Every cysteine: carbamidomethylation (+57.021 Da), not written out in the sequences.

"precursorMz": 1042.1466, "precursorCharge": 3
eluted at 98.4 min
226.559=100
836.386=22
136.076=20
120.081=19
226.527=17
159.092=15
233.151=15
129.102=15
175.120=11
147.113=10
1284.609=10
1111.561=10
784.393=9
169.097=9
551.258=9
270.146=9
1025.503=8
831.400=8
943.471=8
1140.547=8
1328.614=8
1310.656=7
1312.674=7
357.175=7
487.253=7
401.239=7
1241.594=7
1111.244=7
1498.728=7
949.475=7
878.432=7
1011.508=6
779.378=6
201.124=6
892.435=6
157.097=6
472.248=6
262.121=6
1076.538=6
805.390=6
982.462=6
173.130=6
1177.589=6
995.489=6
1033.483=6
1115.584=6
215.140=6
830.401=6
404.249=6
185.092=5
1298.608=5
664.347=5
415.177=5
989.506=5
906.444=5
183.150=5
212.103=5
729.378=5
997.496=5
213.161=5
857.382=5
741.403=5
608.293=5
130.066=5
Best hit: IQDYLVEITDGGLDYTFDCTGNVNVM(+15.99)R
Match probability: 0.60
Alternatives: another sequence or form (0.40)
Neutral mass: 3123.418 Da
Ions assigned: 136.076 [immonium Y], 120.081 [immonium F], 175.120 [y1+], 357.175 [b3+], 805.390 [y7+], 906.444 [y8+], 741.403 [y7-CH4SO+]

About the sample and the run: In terms of species, the sample is from Fomitopsis pinicola. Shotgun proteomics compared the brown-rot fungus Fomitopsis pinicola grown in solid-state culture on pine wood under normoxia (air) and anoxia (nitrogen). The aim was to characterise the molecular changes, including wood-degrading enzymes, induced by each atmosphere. Cleaved with trypsin. Instrument = Orbitrap Exploris 480.